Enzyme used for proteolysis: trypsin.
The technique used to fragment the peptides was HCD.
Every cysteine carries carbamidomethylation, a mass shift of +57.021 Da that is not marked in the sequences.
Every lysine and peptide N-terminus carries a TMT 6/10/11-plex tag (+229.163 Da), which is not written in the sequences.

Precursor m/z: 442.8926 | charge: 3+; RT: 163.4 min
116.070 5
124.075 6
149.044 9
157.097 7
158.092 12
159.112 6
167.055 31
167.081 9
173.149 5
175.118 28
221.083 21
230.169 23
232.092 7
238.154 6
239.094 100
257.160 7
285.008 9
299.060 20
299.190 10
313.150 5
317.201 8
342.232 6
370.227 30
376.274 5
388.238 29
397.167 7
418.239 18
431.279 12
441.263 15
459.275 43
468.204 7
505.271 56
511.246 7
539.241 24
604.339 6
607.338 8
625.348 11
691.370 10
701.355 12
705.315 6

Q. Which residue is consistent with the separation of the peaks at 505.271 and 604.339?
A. The distance between the peaks is 99.068, which fits the residue mass of valine (V), 99.068.

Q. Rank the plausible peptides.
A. S[Phospho]AAPSVSGSVR, good

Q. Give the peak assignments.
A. 505.271: y(5) | 370.227: b(2)-H3PO4 | 175.118: y(1) | 539.241: b(3) | 230.169: cleaved tag | 418.239: y(4) | 441.263: b(3)-H3PO4 | 158.092: y(1)-NH3 | 625.348: b(5)-H3PO4 | 691.370: y(7) | 257.160: y(2)-NH3 | 397.167: b(1) | 511.246: a(3) | 468.204: b(2) | 232.092: internal-SGS | 604.339: y(6) | 705.315: b(5)-H2O

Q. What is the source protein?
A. SAM domain-containing protein (CHLRE_01g004550v5, A0A2K3E531), residues 54 to 64.